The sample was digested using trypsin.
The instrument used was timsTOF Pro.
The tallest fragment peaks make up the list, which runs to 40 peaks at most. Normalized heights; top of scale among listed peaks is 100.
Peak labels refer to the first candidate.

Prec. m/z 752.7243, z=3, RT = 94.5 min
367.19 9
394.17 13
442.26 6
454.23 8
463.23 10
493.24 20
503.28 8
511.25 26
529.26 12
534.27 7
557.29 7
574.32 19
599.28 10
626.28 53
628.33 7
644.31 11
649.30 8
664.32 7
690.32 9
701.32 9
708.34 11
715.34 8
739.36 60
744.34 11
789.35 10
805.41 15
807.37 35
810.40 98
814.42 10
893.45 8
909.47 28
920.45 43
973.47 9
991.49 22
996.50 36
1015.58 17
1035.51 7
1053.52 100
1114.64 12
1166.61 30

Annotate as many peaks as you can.
1053.52  y11
810.40  y8
739.36  y7
626.28  y6
920.45  b8
996.50  y10
807.37  b7
1166.61  y12
909.47  y9
511.25  y5
991.49  b9
493.24  y5-H2O
789.35  b7-H2O
463.23  b3
367.19  y3
973.47  b9-H2O
649.30  b5
454.23  y4
1035.51  y11-H2O
534.27  b4

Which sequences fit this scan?
LYWADTGLAVIGSVAIDGSGYK (99%)

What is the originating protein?
Low-density lipoprotein receptor related-protein 13 (LOC109099838, A0A8C2DH72, Cyprinus carpio), residues 1062 to 1083 (other genes whose proteins hold it: 4).

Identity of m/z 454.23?
Assignment for m/z 454.23: y4, i.e. the last 4 residues (SGYK), charge 1+.